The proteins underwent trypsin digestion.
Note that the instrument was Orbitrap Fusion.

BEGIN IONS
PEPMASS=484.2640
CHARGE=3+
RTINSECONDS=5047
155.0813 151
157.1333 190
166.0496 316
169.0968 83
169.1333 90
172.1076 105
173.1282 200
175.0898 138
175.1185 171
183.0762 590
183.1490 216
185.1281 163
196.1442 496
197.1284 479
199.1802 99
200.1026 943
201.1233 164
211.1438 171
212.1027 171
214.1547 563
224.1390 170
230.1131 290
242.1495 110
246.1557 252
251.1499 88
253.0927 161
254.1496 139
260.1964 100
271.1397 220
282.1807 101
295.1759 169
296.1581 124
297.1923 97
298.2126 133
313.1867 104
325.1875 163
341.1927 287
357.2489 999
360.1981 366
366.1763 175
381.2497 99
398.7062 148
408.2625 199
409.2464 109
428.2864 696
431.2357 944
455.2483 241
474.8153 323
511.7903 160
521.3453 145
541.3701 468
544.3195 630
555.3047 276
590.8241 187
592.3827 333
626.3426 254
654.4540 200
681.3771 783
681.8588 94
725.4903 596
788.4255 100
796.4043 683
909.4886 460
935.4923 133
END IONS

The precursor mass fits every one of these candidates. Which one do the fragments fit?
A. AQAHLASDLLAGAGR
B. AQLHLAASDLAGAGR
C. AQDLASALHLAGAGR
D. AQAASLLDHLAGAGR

Pick D, AQAASLLDHLAGAGR.

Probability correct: 99%
Explained peaks:
157.1333 → internal-LA-CO
172.1076 → a2
173.1282 → internal-SL-CO
175.1185 → y1
183.0762 → b2-NH3
185.1281 → internal-LA
200.1026 → b2
201.1233 → internal-SL
212.1027 → internal-AAS-H2O
230.1131 → internal-AAS
251.1499 → internal-HL
253.0927 → internal-DH
271.1397 → b3
341.1927 → y7 2+
360.1981 → y4
366.1763 → internal-LDH
398.7062 → y8 2+
431.2357 → y5
455.2483 → y9 2+
511.7903 → y10 2+
544.3195 → y6
555.3047 → y11 2+
590.8241 → y12 2+
626.3426 → y13 2+
681.3771 → y7
681.8588 → y14-NH3 2+
796.4043 → y8
909.4886 → y9
Likely co-fragmented peptide: QIALIAPIK (2+), giving b2 242.1495, y2 260.1964, b3 313.1867, y3 357.2489, y4 428.2864, y5 541.3701, y6 654.4540, y7 725.4903